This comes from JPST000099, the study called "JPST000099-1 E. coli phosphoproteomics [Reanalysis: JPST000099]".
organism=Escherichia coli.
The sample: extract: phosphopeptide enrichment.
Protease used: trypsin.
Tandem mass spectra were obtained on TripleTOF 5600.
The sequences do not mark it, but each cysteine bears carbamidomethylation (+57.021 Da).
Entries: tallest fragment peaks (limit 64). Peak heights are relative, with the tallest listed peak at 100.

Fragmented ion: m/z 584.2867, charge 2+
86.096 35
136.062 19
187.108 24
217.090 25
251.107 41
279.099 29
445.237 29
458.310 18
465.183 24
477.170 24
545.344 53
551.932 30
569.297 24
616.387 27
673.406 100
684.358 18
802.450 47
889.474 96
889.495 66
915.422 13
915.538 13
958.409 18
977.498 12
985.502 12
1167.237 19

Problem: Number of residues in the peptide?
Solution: 11 residues.

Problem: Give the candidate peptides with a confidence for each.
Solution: DYSEGASGLLR, probability 99%

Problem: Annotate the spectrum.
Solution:
Imm-L/I	86.096
a(2)	251.107
b(2)	279.099
y(9)^2+	445.237
y(4)	458.310
b(4)-H2O	477.170
y(5)	545.344
y(6)	616.387
y(7)	673.406
y(8)	802.450
y(9)	889.474

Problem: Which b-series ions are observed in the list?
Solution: b2.

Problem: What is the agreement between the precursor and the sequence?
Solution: Compared with the calculated m/z (584.2857), the error amounts to +1.8 ppm.